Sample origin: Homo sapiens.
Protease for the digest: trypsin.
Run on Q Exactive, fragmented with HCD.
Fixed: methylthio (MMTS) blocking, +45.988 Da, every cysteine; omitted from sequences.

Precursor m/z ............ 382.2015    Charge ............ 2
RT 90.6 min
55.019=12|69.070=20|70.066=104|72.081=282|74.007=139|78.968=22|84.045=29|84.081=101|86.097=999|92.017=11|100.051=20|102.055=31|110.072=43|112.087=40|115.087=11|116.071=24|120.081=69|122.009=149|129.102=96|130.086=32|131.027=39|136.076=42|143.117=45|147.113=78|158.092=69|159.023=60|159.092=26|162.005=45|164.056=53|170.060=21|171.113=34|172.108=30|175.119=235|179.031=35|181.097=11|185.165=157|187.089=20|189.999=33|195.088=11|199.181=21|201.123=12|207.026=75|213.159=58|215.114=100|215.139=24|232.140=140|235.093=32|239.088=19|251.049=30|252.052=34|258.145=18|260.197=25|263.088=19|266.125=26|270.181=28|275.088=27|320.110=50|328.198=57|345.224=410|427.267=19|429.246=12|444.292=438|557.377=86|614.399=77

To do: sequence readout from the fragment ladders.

In neutral form, the 2+ precursor at m/z 382.2015 has a mass of 762.388 Da.

Series: y; read from: C-terminus; start: water plus a proton (19.018):
y1 175.119: +156.101 = R
y2 232.140: +57.021 = G
y3 345.224: +113.084 = L/I
y4 444.292: +99.068 = V
y5 557.377: +113.085 = L/I
y6 614.399: +57.022 = G
Taking the last y ion from MH+ leaves 149.00 = C(+45.99)

b series, N-terminal end first, starting from the mass of a proton (1.007):
b2 207.026: +206.019 = a gap that may be C(+45.99) + G (this step gives no order)
b3 320.110: +113.084 = L/I

The peptide CGLVIGR is the match, with a theoretical mass of 762.388 Da. The steps do not tell L from I, so the letters chosen there are not shown by the ladders.

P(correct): 99%
Fragment assignments: {"72.081": "imm. V", "86.097": "imm. L/I", "112.087": "imm. R-NH3", "122.009": "a1+", "143.117": "internal-GL-CO", "158.092": "y1-NH3+", "171.113": "internal-GL", "175.119": "y1+", "179.031": "a2+", "185.165": "internal-LV-CO", "207.026": "b2+", "213.159": "internal-LV", "215.114": "y2-NH3+", "232.140": "y2+", "270.181": "internal-GLV", "320.110": "b3+", "328.198": "y3-NH3+", "345.224": "y3+", "427.267": "y4-NH3+", "444.292": "y4+", "557.377": "y5+", "614.399": "y6+"}